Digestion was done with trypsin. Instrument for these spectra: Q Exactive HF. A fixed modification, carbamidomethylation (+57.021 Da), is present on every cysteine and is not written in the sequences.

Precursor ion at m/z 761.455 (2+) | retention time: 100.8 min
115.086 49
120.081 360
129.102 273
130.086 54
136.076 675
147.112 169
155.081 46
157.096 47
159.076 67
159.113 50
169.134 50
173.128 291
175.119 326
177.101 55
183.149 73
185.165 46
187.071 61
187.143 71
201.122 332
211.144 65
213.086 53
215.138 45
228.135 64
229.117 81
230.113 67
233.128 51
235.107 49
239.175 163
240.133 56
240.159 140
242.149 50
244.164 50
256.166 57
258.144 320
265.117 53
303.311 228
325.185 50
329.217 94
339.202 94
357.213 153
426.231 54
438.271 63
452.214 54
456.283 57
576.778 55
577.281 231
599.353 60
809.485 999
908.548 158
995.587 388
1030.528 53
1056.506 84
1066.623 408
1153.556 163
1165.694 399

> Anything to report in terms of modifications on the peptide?
No modification to report.

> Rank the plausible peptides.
{"TVGVVASVPIPEVVR": "almost certain, 99%"}

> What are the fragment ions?
129.102: internal VG-CO
157.096: internal VG
159.076: internal AS
173.128: a2
175.119: y1
183.149: internal PI-CO
201.122: b2
211.144: internal PI
229.117: internal EV
240.133: b3-H2O
256.166: internal VGV
258.144: b3
329.217: a4
339.202: b4-H2O
357.213: b4
438.271: b5-H2O
456.283: b5
599.353: y5
809.485: y7
908.548: y8
995.587: y9
1066.623: y10
1165.694: y11

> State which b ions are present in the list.
b2, b3, b4 and b5.